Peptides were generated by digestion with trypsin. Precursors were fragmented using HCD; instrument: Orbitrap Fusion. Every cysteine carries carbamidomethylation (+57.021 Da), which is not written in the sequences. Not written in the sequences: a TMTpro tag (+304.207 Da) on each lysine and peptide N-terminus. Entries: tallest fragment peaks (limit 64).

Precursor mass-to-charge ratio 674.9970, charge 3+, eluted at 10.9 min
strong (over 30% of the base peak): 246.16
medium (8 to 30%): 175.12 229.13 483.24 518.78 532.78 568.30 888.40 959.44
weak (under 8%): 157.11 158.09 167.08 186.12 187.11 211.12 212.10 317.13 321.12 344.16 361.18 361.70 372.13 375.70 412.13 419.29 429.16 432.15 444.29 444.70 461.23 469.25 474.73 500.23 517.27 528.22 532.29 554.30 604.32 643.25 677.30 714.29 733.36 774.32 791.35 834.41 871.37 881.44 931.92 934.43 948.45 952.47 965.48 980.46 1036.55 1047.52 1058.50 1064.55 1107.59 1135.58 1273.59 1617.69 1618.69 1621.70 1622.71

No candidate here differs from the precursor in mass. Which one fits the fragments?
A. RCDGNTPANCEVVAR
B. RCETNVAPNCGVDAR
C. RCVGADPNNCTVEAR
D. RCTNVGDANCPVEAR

Choose B, RCETNVAPNCGVDAR.

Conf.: 0.99
Ion assignments:
y1+: 175.12
y2+: 246.16
y3+: 361.18
y5+: 517.27
y6+: 677.30
y7+: 791.35
y8+: 888.40
y8++: 444.70
y9+: 959.44
y10+: 1058.50
y12+: 1273.59
b3++: 375.70
b5+: 965.48
b5++: 483.24
b6+: 1064.55
b6++: 532.78
b7+: 1135.58
b7++: 568.30
y1-H2O+: 157.11
y1-NH3+: 158.09
y2-NH3+: 229.13
y3-NH3+: 344.16
y7-NH3+: 774.32
y8-NH3+: 871.37
b2-NH3+: 604.32
b3-NH3+: 733.36
b4-NH3+: 834.41
b5-NH3+: 948.45
b5-NH3++: 474.73
b6-NH3+: 1047.52
a6+: 1036.55
a7+: 1107.59
internal PN: 212.10
internal CGV: 317.13
internal PNC: 372.13
internal PNCG: 429.16
internal CGVD: 432.15
internal PNCGV: 528.22
internal PNCGVD: 643.25